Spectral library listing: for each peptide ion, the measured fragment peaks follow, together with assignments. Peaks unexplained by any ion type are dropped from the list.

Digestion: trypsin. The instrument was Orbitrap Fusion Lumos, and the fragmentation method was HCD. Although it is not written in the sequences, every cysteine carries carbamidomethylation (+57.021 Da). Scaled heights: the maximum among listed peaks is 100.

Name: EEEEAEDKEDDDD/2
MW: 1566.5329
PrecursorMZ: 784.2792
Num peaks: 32
134.045 19 y1
231.062 17 y2-H2O
241.082 47 b2-H2O
249.072 58 y2
259.093 68 b2
364.099 26 y3
370.125 39 b3-H2O
388.136 23 b3
479.127 20 y4
499.168 61 b4-H2O
517.179 24 b4
570.205 53 b5-H2O
588.213 19 b5
655.232 16 y11^2+
699.249 28 b6-H2O
717.756 79 b12^2+
718.255 87 y6-H2O
736.266 27 y6
775.271 69 precursor-H2O^2+
833.282 20 y7-H2O
851.292 90 y7
962.321 17 y8-H2O
980.334 90 y8
1033.360 16 y9-H2O
1051.372 100 y9
1071.413 22 b9-H2O
1089.424 17 b9
1180.415 45 y10
1186.438 18 b10-H2O
1301.466 28 b11-H2O
1309.457 51 y11
1319.479 30 b11
Reliability: 99%